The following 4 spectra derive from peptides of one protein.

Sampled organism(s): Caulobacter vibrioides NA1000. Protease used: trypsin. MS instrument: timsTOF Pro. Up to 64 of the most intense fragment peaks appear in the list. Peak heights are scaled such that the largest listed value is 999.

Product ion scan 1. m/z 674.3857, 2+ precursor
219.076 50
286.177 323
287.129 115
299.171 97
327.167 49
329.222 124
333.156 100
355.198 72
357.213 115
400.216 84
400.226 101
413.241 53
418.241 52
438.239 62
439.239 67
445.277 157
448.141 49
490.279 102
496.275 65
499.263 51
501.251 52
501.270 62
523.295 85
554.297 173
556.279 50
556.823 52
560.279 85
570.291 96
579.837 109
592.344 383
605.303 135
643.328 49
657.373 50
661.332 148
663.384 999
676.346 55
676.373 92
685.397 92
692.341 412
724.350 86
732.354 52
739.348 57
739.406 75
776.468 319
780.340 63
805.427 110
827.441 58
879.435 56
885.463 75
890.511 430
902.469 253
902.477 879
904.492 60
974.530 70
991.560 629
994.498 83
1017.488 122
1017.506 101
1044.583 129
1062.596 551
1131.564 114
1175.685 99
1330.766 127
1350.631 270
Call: TALATNIAFNIAK
Match confidence: very high, 99%
Competing matches: n/a
Fragment annotation:
219.076 50 unassigned
286.177 323 b3
287.129 115 unassigned
299.171 97 NIA internal
327.167 49 unassigned
329.222 124 a4
333.156 100 AFN internal
355.198 72 unassigned
357.213 115 b4
400.216 84 unassigned
400.226 101 unassigned
413.241 53 unassigned
418.241 52 unassigned
438.239 62 unassigned
439.239 67 unassigned
445.277 157 y4
448.141 49 unassigned
490.279 102 unassigned
496.275 65 y9 2+
499.263 51 unassigned
501.251 52 unassigned
501.270 62 unassigned
523.295 85 y10-NH3 2+
554.297 173 b6-H2O
556.279 50 unassigned
556.823 52 unassigned
560.279 85 unassigned
570.291 96 unassigned
579.837 109 y11-NH3 2+
592.344 383 y5
605.303 135 unassigned
643.328 49 unassigned
657.373 50 unassigned
661.332 148 unassigned
663.384 999 y6
676.346 55 unassigned
676.373 92 unassigned
685.397 92 b7
692.341 412 unassigned
724.350 86 unassigned
732.354 52 unassigned
739.348 57 unassigned
739.406 75 b8-NH3
776.468 319 y7
780.340 63 unassigned
805.427 110 unassigned
827.441 58 unassigned
879.435 56 unassigned
885.463 75 unassigned
890.511 430 y8
902.469 253 unassigned
902.477 879 unassigned
904.492 60 unassigned
974.530 70 y9-NH3
991.560 629 y9
994.498 83 unassigned
1017.488 122 unassigned
1017.506 101 unassigned
1044.583 129 y10-H2O
1062.596 551 y10
1131.564 114 unassigned
1175.685 99 y11
1330.766 127 unassigned
1350.631 270 unassigned
Another precursor seems to contribute: SMNDPLSDMIAR, charge 2, m/z 675.31; its peaks: y4 490.279, y6 692.341, y7 805.427, y8 902.477, y9 1017.506

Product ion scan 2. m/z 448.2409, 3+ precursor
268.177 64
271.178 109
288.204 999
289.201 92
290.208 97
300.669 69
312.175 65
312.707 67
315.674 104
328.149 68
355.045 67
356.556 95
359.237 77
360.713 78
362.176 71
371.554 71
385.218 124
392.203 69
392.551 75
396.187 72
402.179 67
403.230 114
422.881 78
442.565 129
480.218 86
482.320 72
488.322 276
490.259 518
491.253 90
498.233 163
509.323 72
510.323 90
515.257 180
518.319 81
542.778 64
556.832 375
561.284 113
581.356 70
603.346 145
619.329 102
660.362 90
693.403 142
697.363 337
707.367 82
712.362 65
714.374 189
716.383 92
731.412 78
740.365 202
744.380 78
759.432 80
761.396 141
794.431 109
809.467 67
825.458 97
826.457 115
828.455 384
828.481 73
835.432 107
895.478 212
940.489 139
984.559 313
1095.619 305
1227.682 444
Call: DDKRPQLSDLR
Match confidence: very high, 99%
Competing matches: n/a
Fragment annotation:
268.177 64 unassigned
271.178 109 y2-NH3
288.204 999 y2
289.201 92 unassigned
290.208 97 unassigned
300.669 69 unassigned
312.175 65 unassigned
312.707 67 unassigned
315.674 104 unassigned
328.149 68 unassigned
355.045 67 unassigned
356.556 95 unassigned
359.237 77 unassigned
360.713 78 unassigned
362.176 71 b6-NH3 2+
371.554 71 y9 3+
385.218 124 y3-H2O
392.203 69 unassigned
392.551 75 unassigned
396.187 72 unassigned
402.179 67 unassigned
403.230 114 y3
422.881 78 unassigned
442.565 129 precursor-NH3 3+
480.218 86 unassigned
482.320 72 unassigned
488.322 276 unassigned
490.259 518 y4
491.253 90 unassigned
498.233 163 b4-NH3
509.323 72 unassigned
510.323 90 unassigned
515.257 180 b4
518.319 81 unassigned
542.778 64 unassigned
556.832 375 y9 2+
561.284 113 unassigned
581.356 70 unassigned
603.346 145 y5
619.329 102 unassigned
660.362 90 unassigned
693.403 142 unassigned
697.363 337 unassigned
707.367 82 unassigned
712.362 65 unassigned
714.374 189 y6-NH3
716.383 92 unassigned
731.412 78 y6
740.365 202 b6
744.380 78 unassigned
759.432 80 unassigned
761.396 141 unassigned
794.431 109 unassigned
809.467 67 unassigned
825.458 97 unassigned
826.457 115 unassigned
828.455 384 y7
828.481 73 unassigned
835.432 107 b7-H2O
895.478 212 unassigned
940.489 139 b8
984.559 313 y8
1095.619 305 y9-NH3
1227.682 444 y10

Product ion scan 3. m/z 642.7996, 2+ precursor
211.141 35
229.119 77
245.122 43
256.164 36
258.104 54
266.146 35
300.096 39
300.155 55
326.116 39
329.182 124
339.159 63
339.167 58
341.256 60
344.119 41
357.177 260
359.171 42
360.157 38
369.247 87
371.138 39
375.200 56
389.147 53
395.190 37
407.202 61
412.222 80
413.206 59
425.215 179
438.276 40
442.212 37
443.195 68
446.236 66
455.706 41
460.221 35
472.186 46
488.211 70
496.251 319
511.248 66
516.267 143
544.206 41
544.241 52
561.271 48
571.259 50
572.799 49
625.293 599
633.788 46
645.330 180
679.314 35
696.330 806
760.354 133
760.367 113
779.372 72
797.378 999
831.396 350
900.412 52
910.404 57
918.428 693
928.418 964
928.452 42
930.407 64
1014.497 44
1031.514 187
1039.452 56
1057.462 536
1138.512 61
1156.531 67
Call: GAVEMTAEAYSR
Match confidence: very high, 99%
Competing matches: n/a
Fragment annotation:
211.141 35 unassigned
229.119 77 VE internal
245.122 43 y2-NH3
256.164 36 unassigned
258.104 54 unassigned
266.146 35 unassigned
300.096 39 unassigned
300.155 55 AVE internal
326.116 39 unassigned
329.182 124 a4
339.159 63 unassigned
339.167 58 b4-H2O
341.256 60 unassigned
344.119 41 unassigned
357.177 260 b4
359.171 42 unassigned
360.157 38 VEM internal
369.247 87 unassigned
371.138 39 unassigned
375.200 56 unassigned
389.147 53 unassigned
395.190 37 unassigned
407.202 61 y3-H2O
412.222 80 unassigned
413.206 59 unassigned
425.215 179 y3
438.276 40 unassigned
442.212 37 unassigned
443.195 68 unassigned
446.236 66 unassigned
455.706 41 y8-H2O 2+
460.221 35 unassigned
472.186 46 unassigned
488.211 70 unassigned
496.251 319 y4
511.248 66 unassigned
516.267 143 unassigned
544.206 41 unassigned
544.241 52 unassigned
561.271 48 unassigned
571.259 50 b6-H2O
572.799 49 unassigned
625.293 599 y5
633.788 46 precursor-H2O 2+
645.330 180 unassigned
679.314 35 unassigned
696.330 806 y6
760.354 133 unassigned
760.367 113 unassigned
779.372 72 y7-H2O
797.378 999 y7
831.396 350 unassigned
900.412 52 unassigned
910.404 57 y8-H2O
918.428 693 unassigned
928.418 964 y8
928.452 42 unassigned
930.407 64 unassigned
1014.497 44 unassigned
1031.514 187 unassigned
1039.452 56 y9-H2O
1057.462 536 y9
1138.512 61 y10-H2O
1156.531 67 y10

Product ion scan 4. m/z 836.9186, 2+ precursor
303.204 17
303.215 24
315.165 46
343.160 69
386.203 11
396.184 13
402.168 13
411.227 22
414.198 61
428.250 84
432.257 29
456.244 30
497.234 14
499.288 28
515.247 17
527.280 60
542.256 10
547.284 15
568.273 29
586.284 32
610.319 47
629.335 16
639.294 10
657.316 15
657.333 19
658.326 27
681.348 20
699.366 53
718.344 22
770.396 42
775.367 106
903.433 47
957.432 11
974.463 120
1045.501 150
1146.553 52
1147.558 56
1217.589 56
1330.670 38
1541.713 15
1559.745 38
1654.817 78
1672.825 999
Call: IGGDIATAAQGGNDEKR
Match confidence: very high, 99%
Competing matches: n/a
Fragment annotation:
303.204 17 unassigned
303.215 24 y2
315.165 46 a4
343.160 69 b4
386.203 11 unassigned
396.184 13 unassigned
402.168 13 unassigned
411.227 22 unassigned
414.198 61 unassigned
428.250 84 a5
432.257 29 y3
456.244 30 b5
497.234 14 unassigned
499.288 28 a6
515.247 17 unassigned
527.280 60 b6
542.256 10 unassigned
547.284 15 y4
568.273 29 unassigned
586.284 32 unassigned
610.319 47 b7-H2O
629.335 16 unassigned
639.294 10 unassigned
657.316 15 unassigned
657.333 19 y13-NH3 2+
658.326 27 unassigned
681.348 20 b8-H2O
699.366 53 b8
718.344 22 y6
770.396 42 b9
775.367 106 y7
903.433 47 y8
957.432 11 y9-NH3
974.463 120 y9
1045.501 150 y10
1146.553 52 y11
1147.558 56 y11 M+1
1217.589 56 y12
1330.670 38 y13
1541.713 15 y16-H2O
1559.745 38 y16
1654.817 78 unassigned
1672.825 999 precursor

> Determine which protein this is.
Replicative DNA helicase (CCNA_01737, A0A0H3C7A8).

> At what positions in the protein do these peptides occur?
IGGDIATAAQGGNDEKR (135-151), GAVEMTAEAYSR (186-197), TALATNIAFNIAK (235-247), DDKRPQLSDLR (404-414).

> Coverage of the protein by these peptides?
53 of 507 amino acid residues (10%).